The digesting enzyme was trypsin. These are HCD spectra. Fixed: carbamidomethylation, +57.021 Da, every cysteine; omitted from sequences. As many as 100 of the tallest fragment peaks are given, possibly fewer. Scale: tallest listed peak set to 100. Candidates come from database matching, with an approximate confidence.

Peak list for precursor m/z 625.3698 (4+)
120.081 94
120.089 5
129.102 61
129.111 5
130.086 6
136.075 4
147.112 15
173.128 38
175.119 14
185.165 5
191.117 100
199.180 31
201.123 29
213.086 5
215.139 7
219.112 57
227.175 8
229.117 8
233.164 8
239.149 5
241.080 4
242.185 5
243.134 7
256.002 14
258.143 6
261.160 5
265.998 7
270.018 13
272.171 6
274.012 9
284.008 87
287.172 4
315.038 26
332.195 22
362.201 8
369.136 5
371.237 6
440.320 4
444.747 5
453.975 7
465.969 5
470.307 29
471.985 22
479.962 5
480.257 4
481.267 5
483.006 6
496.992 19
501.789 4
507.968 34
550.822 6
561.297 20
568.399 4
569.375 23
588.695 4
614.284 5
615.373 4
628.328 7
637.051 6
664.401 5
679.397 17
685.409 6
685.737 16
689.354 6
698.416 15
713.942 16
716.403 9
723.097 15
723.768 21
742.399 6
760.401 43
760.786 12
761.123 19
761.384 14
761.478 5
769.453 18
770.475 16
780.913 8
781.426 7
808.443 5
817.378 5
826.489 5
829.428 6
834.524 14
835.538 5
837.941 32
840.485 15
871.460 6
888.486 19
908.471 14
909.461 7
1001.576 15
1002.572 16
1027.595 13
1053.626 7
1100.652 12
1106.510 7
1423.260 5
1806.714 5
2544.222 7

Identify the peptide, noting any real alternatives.
AFLIEEQKIVVKVLKAQAQSQK
How sure: very strong
Could also be: nothing close

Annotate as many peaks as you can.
[(120.081, "imm F"), (129.102, "y1-H2O"), (130.086, "y1-NH3"), (147.112, "y1"), (191.117, "a2"), (219.112, "b2"), (258.143, "y2-NH3"), (332.195, "b3"), (362.201, "y3"), (440.320, "int KIVV"), (444.747, "y8++"), (480.257, "b8++"), (550.822, "y10++"), (561.297, "y5"), (664.401, "y12++"), (685.409, "y18+++"), (689.354, "y6"), (713.942, "y13++"), (723.097, "y19+++"), (760.401, "y7"), (760.786, "y20+++"), (761.123, "y20+++ iso1"), (761.478, "y14-H2O++"), (770.475, "y14++"), (834.524, "y15++"), (871.460, "y8-NH3"), (888.486, "y8"), (1001.576, "y9"), (1002.572, "y9 iso1"), (1027.595, "y18++"), (1100.652, "y10")]

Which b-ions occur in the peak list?
b2, b3 and b8.

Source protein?
Large ribosomal subunit protein eL34 (RPL34, P49207), residues 94 to 115.

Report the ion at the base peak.
That peak, m/z 191.117, is a2: the first 2 residues (AF), charge 1+, minus CO.

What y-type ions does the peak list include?
y1, y3, y5, y6, y7, y8, y9, y10, y12, y13, y14, y15, y18, y19 and y20.